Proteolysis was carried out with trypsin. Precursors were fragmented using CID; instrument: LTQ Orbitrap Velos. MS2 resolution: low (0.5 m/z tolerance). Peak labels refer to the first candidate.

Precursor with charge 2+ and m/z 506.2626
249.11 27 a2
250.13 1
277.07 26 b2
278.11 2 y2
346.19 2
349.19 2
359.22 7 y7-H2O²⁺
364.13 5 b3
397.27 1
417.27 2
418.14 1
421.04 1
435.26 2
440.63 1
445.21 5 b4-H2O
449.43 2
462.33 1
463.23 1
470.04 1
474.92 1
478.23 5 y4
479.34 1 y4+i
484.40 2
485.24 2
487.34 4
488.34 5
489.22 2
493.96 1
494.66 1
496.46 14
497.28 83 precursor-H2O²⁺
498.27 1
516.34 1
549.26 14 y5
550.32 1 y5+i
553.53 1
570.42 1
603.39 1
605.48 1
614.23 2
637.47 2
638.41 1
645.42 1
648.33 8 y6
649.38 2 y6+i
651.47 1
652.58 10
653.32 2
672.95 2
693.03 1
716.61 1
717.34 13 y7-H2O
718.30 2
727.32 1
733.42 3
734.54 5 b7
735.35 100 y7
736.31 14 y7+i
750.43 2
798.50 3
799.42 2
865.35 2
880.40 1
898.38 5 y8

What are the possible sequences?
LYSVAEAMK (almost certain)

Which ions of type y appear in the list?
y2, y4, y5, y6, y7 and y8.